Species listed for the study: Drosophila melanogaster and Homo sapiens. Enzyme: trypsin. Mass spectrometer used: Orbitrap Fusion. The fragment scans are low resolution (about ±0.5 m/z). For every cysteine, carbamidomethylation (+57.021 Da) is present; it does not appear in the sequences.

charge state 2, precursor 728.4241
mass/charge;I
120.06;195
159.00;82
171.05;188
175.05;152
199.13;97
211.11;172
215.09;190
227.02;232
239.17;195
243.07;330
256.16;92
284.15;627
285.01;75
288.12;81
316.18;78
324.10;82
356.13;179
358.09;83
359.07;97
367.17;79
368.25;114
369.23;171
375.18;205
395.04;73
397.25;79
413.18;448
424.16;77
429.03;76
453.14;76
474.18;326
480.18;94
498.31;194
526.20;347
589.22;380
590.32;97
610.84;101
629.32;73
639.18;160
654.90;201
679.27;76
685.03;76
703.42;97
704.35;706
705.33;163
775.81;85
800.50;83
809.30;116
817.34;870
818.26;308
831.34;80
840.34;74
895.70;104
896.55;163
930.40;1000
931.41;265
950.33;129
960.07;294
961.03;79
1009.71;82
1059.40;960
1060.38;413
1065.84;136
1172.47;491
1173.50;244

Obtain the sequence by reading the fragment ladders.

The precursor appears at m/z 728.4241 with charge 2+; its neutral mass is 1454.834 Da.

y series, reading in from the C-terminus, initial value water plus a proton (19.018):
y1 175.05: +156.03 = R
y3 375.18: +200.13 = a gap that fits A + E, or L/I + S, or T + V (order open)
y4 474.18: +99.00 = V
y5 589.22: +115.04 = D
y6 704.35: +115.13 = D
y7 817.34: +112.99 = L/I
y8 930.40: +113.06 = L/I
y9 1059.40: +129.00 = E
y10 1172.47: +113.07 = L/I
Gap between the last y ion and the whole peptide (MH+): 283.37 = a gap that fits P + W (order open)

b ladder from the N-terminus, baseline proton = 1.007:
b2 171.05: +170.04 = a gap that fits A + V, or G + L/I (order open)
b3 284.15: +113.10 = L/I
b4 397.25: +113.10 = L/I
b5 526.20: +128.95 = E
b6 639.18: +112.98 = L/I

Result: <gap 170.04>LLELLDDV<gap 200.13>R, incomplete where a mass is shown. L stands for leucine or isoleucine, which have the same mass.

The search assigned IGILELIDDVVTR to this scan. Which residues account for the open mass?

The gap of 170.04 is IG, calculated 170.106.
The gap of 200.13 is VT, calculated 200.116.
Whole peptide: calculated 1454.834 Da, measured 1454.834.

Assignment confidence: confident
Fragment ions: 171.05 -> b(2), 175.05 -> y(1), 256.16 -> a(3), 284.15 -> b(3), 358.09 -> y(3)-NH3, 369.23 -> a(4), 375.18 -> y(3), 397.25 -> b(4), 474.18 -> y(4), 498.31 -> a(5), 526.20 -> b(5), 589.22 -> y(5), 590.32 -> y(5) isotope, 639.18 -> b(6), 704.35 -> y(6), 705.33 -> y(6) isotope, 817.34 -> y(7), 818.26 -> y(7) isotope, 930.40 -> y(8), 931.41 -> y(8) isotope, 1059.40 -> y(9), 1060.38 -> y(9) isotope, 1172.47 -> y(10), 1173.50 -> y(10) isotope